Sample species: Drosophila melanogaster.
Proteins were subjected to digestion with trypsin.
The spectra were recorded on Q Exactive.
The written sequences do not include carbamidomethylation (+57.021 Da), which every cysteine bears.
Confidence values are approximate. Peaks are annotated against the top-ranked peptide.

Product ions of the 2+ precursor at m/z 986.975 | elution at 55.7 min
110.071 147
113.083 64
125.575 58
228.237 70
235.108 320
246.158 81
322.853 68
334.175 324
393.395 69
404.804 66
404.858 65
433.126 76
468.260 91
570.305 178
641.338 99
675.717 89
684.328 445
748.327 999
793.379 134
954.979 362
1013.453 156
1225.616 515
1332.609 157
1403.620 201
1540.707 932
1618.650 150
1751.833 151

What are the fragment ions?
246.158 -> y(2) +AR | 748.327 -> y(6) | 1332.609 -> y(11) | 1403.620 -> y(12) +A | 1540.707 -> y(13) +H | 235.108 -> b(2) +AY | 334.175 -> b(3) +V | 570.305 -> b(5) +VH | 641.338 -> b(6) +A | 1013.453 -> b(9) +EEN | 1225.616 -> b(11) +LV | 684.328 -> y(6)-CH4SO | 954.979 -> precursor-CH4SO++ | 110.071 -> immonium H

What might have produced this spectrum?
- AYVVHAEENLVPEM(ox)EAR | 99%